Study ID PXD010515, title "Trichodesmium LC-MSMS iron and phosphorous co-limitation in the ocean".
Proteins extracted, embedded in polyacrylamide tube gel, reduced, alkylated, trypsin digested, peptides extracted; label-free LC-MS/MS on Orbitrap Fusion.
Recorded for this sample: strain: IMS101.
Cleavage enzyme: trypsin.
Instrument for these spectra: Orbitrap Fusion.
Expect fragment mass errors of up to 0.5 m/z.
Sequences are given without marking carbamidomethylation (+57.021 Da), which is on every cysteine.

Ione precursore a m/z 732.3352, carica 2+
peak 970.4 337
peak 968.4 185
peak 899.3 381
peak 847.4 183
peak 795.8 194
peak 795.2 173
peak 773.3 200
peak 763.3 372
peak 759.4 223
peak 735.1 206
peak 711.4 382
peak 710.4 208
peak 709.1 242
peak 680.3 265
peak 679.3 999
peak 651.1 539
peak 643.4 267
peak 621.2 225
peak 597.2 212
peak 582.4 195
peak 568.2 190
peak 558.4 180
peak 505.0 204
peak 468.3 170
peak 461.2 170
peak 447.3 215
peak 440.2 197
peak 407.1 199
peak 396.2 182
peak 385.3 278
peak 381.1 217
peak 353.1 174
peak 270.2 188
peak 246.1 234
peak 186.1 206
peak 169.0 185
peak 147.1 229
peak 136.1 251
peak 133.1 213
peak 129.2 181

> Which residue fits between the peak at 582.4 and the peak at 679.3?
The distance between the peaks is 96.9, which fits the residue mass of proline (P), 97.1.

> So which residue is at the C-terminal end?
It is lysine (K).

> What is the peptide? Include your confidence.
YGCIAGYPNGTYK
Conf.: 0.99
Competing matches: -

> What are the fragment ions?
y(1): 147.1
a(3): 353.1
b(3): 381.1
y(4): 468.3
y(5): 582.4
y(12)^2: 651.1
y(6): 679.3
y(6)+i: 680.3
y(8): 899.3
a(9): 968.4
y(9): 970.4

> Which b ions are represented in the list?
b3.